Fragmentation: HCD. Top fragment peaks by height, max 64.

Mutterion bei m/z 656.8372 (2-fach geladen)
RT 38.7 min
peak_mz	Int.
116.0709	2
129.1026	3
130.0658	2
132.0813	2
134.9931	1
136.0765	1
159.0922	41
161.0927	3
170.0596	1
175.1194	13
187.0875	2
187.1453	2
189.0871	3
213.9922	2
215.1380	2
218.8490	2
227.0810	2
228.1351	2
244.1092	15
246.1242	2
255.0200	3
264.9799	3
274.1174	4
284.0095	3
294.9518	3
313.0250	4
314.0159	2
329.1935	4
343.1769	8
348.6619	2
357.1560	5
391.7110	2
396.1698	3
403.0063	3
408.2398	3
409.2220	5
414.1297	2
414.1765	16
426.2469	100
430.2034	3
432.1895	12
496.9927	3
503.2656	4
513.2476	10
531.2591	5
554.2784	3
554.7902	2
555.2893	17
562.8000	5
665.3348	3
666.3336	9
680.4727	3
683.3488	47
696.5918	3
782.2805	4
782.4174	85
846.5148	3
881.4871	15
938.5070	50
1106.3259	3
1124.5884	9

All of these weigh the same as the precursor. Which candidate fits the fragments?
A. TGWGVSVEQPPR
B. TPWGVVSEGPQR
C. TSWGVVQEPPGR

Answer: C (TSWGVVQEPPGR).

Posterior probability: 0.99
Peak identities: 159.0922 immonium W | 161.0927 a2 | 175.1194 y1 | 189.0871 b2 | 228.1351 int VQ | 244.1092 int WG | 246.1242 int SW-CO | 274.1174 int SW | 329.1935 y3 | 343.1769 int WGV | 357.1560 b3-H2O | 391.7110 y7++ | 408.2398 y4-H2O | 409.2220 y4-NH3 | 414.1765 b4-H2O | 426.2469 y4 | 432.1895 b4 | 503.2656 a5 | 513.2476 b5-H2O | 531.2591 b5 | 554.2784 y10-NH3++ | 555.2893 y5 | 562.8000 y10++ | 665.3348 y6-H2O | 683.3488 y6 | 782.4174 y7 | 881.4871 y8 | 938.5070 y9 | 1124.5884 y10